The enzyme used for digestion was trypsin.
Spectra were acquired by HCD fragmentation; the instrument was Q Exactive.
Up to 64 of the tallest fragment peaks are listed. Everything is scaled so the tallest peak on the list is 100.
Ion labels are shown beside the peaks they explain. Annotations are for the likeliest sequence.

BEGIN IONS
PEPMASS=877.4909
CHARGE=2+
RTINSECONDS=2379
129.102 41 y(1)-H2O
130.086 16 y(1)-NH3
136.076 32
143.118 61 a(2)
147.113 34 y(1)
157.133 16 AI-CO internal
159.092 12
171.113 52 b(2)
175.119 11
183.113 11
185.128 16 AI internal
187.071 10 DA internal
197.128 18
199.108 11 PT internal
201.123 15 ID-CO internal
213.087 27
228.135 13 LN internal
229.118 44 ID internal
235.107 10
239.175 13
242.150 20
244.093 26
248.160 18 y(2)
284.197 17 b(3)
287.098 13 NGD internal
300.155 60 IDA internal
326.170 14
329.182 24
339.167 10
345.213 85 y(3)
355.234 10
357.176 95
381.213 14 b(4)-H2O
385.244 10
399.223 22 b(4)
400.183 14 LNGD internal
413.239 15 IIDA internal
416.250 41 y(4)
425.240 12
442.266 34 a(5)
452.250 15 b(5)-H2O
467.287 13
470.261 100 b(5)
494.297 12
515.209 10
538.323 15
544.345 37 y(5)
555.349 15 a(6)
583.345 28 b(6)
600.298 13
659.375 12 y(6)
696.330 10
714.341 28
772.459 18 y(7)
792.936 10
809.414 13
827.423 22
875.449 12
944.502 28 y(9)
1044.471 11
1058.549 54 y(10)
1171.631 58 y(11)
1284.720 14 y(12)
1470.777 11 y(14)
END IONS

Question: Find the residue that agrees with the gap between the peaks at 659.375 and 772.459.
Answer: A gap of 113.084 fits leucine or isoleucine (L/I), residue mass 113.084.

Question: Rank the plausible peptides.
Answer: {"GIIDAILNGDIDKAPTK": 0.99}

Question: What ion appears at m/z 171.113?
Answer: m/z 171.113 = b(2); the first 2 residues (GI), charge 1+.

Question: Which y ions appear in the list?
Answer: y1, y2, y3, y4, y5, y6, y7, y9, y10, y11, y12 and y14.